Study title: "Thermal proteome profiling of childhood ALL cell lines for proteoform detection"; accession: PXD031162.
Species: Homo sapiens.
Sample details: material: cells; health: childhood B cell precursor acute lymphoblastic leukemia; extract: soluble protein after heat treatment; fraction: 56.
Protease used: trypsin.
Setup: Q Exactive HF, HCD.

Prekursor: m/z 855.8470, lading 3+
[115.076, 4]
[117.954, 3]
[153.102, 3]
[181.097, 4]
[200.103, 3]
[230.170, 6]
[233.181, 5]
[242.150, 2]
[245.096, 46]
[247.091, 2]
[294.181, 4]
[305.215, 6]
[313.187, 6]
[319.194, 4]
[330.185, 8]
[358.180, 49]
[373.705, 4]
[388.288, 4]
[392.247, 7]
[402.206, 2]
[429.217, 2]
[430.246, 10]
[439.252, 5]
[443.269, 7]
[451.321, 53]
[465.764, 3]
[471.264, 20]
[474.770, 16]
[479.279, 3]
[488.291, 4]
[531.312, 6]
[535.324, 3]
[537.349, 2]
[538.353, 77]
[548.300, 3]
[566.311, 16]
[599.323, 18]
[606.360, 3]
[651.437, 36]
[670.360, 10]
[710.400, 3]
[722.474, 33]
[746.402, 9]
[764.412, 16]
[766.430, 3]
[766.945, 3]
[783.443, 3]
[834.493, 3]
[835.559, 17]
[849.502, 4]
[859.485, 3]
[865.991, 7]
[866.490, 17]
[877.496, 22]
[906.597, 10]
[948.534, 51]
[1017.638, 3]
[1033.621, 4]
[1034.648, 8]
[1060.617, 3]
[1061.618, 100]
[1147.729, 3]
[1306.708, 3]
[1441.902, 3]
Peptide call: (+304.21)-SSSPTIALPM(+15.99)LLQALALSK(+304.21), probability 99%
Monoisotopic mass: 2564.5108 Da | Matched intensity: 80% | Backbone bonds with an ion: 15 of 18 | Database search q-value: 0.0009 | Protein: Anaphase-promoting complex subunit 5 (ANAPC5, Q9UJX4) | Organism: Homo sapiens | Observed mass: 2564.519 Da | Order taken from the database: P4-T5, P9-L11
Fragment assignments: 200.103 internal-QA; 242.150 internal-LQ; 245.096 internal-PM(+15.99); 305.215 intact tag; 313.187 internal-LQA; 358.180 internal-LPM(+15.99); 392.247 b1; 429.217 internal-ALPM(+15.99); 451.321 y1; 471.264 internal-LPM(+15.99)L; 479.279 b2; 538.353 y2; 548.300 b3-H2O; 566.311 b3; 599.323 internal-PM(+15.99)LLQ; 651.437 y3; 670.360 internal-PM(+15.99)LLQA; 722.474 y4; 746.402 b5-H2O; 764.412 b5; 835.559 y5; 849.502 a6; 859.485 b6-H2O; 877.496 b6; 906.597 y6; 948.534 b7; 1033.621 a8; 1034.648 y7; 1061.618 b8; 1147.729 y8